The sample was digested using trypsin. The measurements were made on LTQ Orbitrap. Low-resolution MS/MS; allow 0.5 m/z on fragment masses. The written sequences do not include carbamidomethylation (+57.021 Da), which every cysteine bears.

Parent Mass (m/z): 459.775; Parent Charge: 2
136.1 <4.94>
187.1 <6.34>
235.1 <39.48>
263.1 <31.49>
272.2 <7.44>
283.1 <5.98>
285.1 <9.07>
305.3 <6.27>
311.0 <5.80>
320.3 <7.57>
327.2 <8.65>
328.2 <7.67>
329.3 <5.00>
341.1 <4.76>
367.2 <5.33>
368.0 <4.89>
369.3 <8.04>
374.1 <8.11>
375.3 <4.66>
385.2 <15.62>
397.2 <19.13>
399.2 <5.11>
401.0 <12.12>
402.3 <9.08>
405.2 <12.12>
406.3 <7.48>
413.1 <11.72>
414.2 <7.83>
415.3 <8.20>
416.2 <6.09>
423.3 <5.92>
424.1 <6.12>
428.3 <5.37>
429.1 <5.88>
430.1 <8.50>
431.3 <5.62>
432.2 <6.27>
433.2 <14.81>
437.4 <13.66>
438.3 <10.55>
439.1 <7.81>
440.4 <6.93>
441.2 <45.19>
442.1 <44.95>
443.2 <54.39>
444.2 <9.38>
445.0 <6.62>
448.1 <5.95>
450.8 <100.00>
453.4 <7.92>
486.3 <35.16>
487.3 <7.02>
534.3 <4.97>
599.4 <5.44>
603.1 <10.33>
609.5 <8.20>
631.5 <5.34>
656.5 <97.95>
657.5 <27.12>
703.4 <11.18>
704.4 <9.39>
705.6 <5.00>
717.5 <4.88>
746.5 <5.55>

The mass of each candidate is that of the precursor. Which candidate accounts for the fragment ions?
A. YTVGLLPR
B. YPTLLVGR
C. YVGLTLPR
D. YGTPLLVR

YVGLTLPR (C).

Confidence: 0.98
Matched peaks: 450.8 -> precursor-H2O++; 656.5 -> y6+; 235.1 -> a2+; 486.3 -> y4+; 263.1 -> b2+; 657.5 -> y6+ iso1; 385.2 -> y3+; 433.2 -> b4+; 405.2 -> a4+; 415.3 -> b4-H2O+; 272.2 -> y2+; 487.3 -> y4+ iso1; 599.4 -> y5+; 367.2 -> y3-H2O+; 534.3 -> b5+